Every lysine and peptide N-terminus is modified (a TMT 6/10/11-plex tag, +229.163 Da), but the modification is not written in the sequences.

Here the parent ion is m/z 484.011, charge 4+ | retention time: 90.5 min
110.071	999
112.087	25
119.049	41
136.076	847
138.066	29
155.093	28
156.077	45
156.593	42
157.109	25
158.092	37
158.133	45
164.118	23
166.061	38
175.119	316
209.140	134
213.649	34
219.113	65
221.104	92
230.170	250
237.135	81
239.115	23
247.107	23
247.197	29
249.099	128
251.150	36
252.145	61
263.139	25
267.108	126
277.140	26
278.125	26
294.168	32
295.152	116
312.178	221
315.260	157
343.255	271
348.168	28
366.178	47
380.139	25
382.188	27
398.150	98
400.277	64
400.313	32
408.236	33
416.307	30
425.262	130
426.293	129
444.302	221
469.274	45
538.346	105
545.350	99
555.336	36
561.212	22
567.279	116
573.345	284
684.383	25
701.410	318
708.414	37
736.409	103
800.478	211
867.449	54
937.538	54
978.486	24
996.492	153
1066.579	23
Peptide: ITEYMEHVYLIHR (firm)
Monoisotopic mass: 1932.0130 Da
Intensity explained: 90%
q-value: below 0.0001
From protein: Oxysterol-binding protein-related protein 2 (OSBPL2, Q9H1P3)
Residues: 107-119
Precursor neutral mass: 1932.015 Da
Order not shown by the fragments: none
Fragment assignments: 175.119: y1 +R; 312.178: y2 +H; 156.593: y2++; 425.262: y3 +I; 538.346: y4 +L; 701.410: y5 +Y; 800.478: y6 +V; 937.538: y7 +H; 469.274: y7++; 1066.579: y8 +E; 343.255: b1 +I; 444.302: b2 +T; 573.345: b3 +E; 736.409: b4 +Y; 867.449: b5 +M; 996.492: b6 +E; 567.279: b7++ +H; 157.109: y1-H2O; 158.092: y1-NH3; 294.168: y2-H2O; 295.152: y2-NH3; 408.236: y3-NH3; 684.383: y5-NH3; 426.293: b2-H2O; 555.336: b3-H2O; 978.486: b6-H2O; 315.260: a1; 416.307: a2; 545.350: a3; 708.414: a4; 209.140: internal HV-CO; 237.135: internal HV; 239.115: internal EH-CO; 249.099: internal EH-H2O; 251.150: internal IH; 263.139: internal VY; 267.108: internal EH; 348.168: internal EHV-H2O; 366.178: internal EHV; 380.139: internal MEH-H2O; 398.150: internal MEH; 561.212: internal YMEH; 110.071: immonium H; 112.087: immonium R-NH3; 136.076: immonium Y; 230.170: whole tag

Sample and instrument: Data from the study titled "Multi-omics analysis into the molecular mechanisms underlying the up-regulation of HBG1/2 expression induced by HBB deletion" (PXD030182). Sample organism: Homo sapiens. Recorded for this sample: strain: HUDEP2; material: cells; mixed conditions: wild type and HBB knockout. Digestion enzyme: trypsin. Instrument: LTQ Orbitrap, HCD.